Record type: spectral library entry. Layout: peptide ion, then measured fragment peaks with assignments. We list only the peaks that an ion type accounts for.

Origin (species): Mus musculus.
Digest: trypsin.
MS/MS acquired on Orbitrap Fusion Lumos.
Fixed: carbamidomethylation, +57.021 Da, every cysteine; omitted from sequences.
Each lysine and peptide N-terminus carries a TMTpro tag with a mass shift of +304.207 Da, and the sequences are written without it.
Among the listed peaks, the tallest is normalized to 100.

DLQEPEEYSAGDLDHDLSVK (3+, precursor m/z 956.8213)
(102.055, 21) = imm. E
(110.072, 41) = imm. H
(136.076, 62) = imm. Y
(159.077, 10) = int SA
(187.109, 6) = int SV
(227.104, 14) = int EP
(253.094, 21) = int DH
(265.122, 7) = int EY-CO
(293.115, 18) = int EY
(305.216, 17) = whole tag
(356.146, 21) = int EPE
(368.123, 8) = int DHD
(420.244, 74) = b1
(451.323, 100) = y1
(481.206, 8) = int DLDH
(533.328, 23) = b2
(550.391, 72) = y2
(633.391, 7) = a3
(637.423, 35) = y3
(661.388, 42) = b3
(750.508, 31) = y4
(790.430, 97) = b4
(865.533, 25) = y5
(1016.523, 13) = b6
(1059.976, 7) = b16++
(1145.573, 14) = b7
(1308.631, 6) = b8
How sure: very high, 99%

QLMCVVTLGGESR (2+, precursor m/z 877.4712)
(158.094, 17) = y1-NH3
(175.121, 75) = y1
(245.128, 16) = y2-NH3
(262.151, 90) = y2
(405.168, 19) = int LMC
(405.281, 38) = a1
(433.274, 100) = b1
(488.216, 17) = y5-NH3
(505.238, 39) = y5
(546.357, 66) = b2
(659.390, 19) = b3-H2O
(677.408, 31) = b3
(818.433, 16) = y8
(837.442, 37) = b4
(917.528, 24) = y9
(918.503, 30) = b5-H2O
(936.505, 52) = b5
(1035.582, 21) = b6
(1077.544, 26) = y10
How sure: very high, 99%

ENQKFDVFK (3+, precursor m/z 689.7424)
(120.082, 29) = imm. F
(305.216, 86) = whole tag
(406.260, 16) = a1
(434.260, 62) = b1
(451.321, 100) = y1
(548.302, 39) = b2
(554.828, 20) = b4++
(598.394, 66) = y2
(648.368, 16) = a3
(676.359, 30) = b3
(685.883, 73) = b6++
(697.464, 61) = y3
(735.409, 18) = b7++
(812.485, 38) = y4
(959.567, 30) = y5
(1237.732, 12) = b5-H2O
(1370.729, 15) = b6
How sure: very high, 99%

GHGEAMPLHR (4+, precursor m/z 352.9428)
(102.056, 9) = imm. E
(104.054, 25) = imm. M
(110.072, 93) = imm. H
(158.093, 10) = y1-NH3
(175.119, 54) = y1
(187.073, 11) = int GE
(201.087, 7) = int EA
(250.153, 35) = b2++
(251.153, 8) = int LH
(258.109, 10) = int GEA
(278.663, 36) = b3++
(295.155, 10) = y2-NH3
(305.217, 28) = whole tag
(312.179, 42) = y2
(343.185, 100) = b4++
(362.238, 25) = b1
(369.695, 9) = b5-H2O++
(378.703, 97) = b5++
(425.265, 15) = y3
(499.299, 8) = b2
(522.315, 33) = y4
How sure: very high, 99%

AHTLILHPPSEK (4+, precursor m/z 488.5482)
(110.072, 100) = imm. H
(185.093, 3) = int PS
(187.145, 5) = int TL-CO
(215.140, 3) = int TL
(235.121, 5) = int HP
(257.160, 12) = b2++
(298.679, 15) = b3-H2O++
(305.216, 9) = whole tag
(307.684, 17) = b3++
(348.259, 5) = a1
(355.221, 13) = b4-H2O++
(364.228, 15) = b4++
(376.253, 27) = b1
(382.728, 10) = y4++
(411.766, 6) = b5-H2O++
(420.770, 7) = b5++
(431.257, 22) = y5++
(451.322, 12) = y1
(491.264, 3) = y6-NH3++
(513.315, 6) = b2
(580.367, 9) = y2
(614.358, 6) = b3
(667.396, 19) = y3
(709.437, 3) = b4-H2O
(727.445, 8) = b4
(764.449, 19) = y4
(840.529, 8) = b5
(861.505, 15) = y5
(935.600, 3) = b6-H2O
(953.604, 5) = b6
How sure: very high, 99%